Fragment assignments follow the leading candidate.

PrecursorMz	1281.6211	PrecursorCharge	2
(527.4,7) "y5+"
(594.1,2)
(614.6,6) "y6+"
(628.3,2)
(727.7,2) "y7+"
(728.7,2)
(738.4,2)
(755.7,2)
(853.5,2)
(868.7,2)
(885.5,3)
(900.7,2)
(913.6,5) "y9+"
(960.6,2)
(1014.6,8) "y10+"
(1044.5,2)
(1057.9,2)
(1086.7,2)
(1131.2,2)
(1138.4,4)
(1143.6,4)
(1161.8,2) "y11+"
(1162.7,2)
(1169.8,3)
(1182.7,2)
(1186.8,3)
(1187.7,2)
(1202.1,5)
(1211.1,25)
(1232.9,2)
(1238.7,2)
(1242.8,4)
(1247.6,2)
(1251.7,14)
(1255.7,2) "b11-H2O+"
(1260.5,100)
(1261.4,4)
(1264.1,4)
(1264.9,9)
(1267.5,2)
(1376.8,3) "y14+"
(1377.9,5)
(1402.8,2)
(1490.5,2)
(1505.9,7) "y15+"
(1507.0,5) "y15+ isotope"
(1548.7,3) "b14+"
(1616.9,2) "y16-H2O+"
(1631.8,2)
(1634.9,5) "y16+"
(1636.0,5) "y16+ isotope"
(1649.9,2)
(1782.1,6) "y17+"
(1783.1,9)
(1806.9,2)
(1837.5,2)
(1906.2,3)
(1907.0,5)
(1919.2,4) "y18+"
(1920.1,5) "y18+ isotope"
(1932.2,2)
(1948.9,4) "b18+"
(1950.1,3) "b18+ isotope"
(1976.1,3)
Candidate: [Carbamyl]-VGAQNMHFEESGAFTGEISPVALK [0.75]

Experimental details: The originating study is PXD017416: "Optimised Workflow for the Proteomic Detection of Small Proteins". organism=Bacillus subtilis subsp. subtilis str. 168. Conditions of this sample: strain: 168 trp+; material: cells; extract: Lys-C digest; method: LTQ Orbitrap Elite, CID. Ion dissociation was performed by CID. The fragment scans are low resolution (about ±0.5 m/z).